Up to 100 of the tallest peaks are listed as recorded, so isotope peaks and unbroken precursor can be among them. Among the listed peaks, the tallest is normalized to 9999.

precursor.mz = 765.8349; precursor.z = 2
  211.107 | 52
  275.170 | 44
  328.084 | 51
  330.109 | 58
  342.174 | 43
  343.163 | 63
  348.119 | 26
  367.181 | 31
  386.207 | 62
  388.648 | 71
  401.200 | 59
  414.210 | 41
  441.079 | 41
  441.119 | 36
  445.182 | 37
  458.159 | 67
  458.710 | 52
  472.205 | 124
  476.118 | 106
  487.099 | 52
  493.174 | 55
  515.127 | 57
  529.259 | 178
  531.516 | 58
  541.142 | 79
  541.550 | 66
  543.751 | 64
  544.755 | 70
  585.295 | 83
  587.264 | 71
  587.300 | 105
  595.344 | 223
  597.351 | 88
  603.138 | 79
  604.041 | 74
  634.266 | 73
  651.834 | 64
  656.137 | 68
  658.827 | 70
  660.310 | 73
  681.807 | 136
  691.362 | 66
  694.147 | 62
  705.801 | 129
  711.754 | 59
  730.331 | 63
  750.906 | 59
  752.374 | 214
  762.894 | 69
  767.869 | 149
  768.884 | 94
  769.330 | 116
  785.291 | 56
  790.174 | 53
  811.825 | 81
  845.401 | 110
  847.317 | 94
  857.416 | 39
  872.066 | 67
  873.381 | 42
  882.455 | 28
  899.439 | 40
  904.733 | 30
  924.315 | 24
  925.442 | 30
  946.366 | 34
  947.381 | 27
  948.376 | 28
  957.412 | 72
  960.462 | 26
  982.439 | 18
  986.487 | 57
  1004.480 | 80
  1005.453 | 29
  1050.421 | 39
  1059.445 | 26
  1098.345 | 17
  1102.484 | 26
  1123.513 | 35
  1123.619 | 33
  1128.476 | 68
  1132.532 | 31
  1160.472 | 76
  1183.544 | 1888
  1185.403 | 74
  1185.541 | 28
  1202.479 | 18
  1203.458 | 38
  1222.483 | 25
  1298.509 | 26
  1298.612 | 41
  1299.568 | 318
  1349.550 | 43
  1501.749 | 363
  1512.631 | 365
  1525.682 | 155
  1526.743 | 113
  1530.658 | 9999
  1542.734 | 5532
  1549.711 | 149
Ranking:
  MTDPNQC(cam)VIC(cam)HR - 0.60
  another sequence or form - 0.40
Precursor neutral mass: 1529.655 Da
Annotated peaks:
mz,ion
1530.658,p
1183.544,y9
472.205,y3
847.317,b7
585.295,y4
543.751,y8^2
330.109,b3-H2O
445.182,b4
946.366,b8
1059.445,b9
348.119,b3
1202.479,b10-NH3

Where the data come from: Taxon: Mus musculus. Protease: trypsin. Spectrometer: timsTOF Pro 2. Processing: isotope clusters collapsed and converted to charge 1; other peaks left as measured.